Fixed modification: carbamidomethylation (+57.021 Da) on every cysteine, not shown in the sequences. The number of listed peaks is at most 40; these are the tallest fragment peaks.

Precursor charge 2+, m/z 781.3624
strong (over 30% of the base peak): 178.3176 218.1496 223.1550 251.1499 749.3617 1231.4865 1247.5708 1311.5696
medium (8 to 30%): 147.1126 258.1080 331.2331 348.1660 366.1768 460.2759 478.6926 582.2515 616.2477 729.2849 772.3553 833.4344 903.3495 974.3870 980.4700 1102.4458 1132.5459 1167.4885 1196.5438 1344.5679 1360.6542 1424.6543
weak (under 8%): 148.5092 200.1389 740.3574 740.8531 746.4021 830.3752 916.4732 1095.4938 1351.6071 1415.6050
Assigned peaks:
147.1126 → y1
200.1389 → y2-H2O
218.1496 → y2
223.1550 → a2
251.1499 → b2
258.1080 → internal QE
331.2331 → y3
348.1660 → b3-H2O
366.1768 → b3
460.2759 → y4
478.6926 → b9-H2O++
582.2515 → b5
616.2477 → b11++
729.2849 → b6
746.4021 → y7
749.3617 → prec-CH4SO++
772.3553 → prec-H2O++
833.4344 → y8
903.3495 → b8
916.4732 → y9-CH4SO
974.3870 → b9
980.4700 → y9
1095.4938 → y10
1102.4458 → b10
1132.5459 → y11-CH4SO
1167.4885 → b11-CH4SO
1196.5438 → y11
1231.4865 → b11
1247.5708 → y12-CH4SO
1311.5696 → y12
1344.5679 → b12
1351.6071 → b13-CH4SO
1360.6542 → y13-CH4SO
1415.6050 → b13
1424.6543 → y13
Possible peptides: {"HIDTDM(ox)SSAQEIAK": "moderate, 75%", "HIDTDM(ox)SSAQELAK": "very low, 25%"}
The I/L forms fit the peaks equally well.

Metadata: Sample conditions: organism: Homo sapiens; method: Orbitrap Fusion Lumos, trypsin digest, EThcD. Enzymatic digestion was performed using trypsin. Spectra were acquired by HCD fragmentation.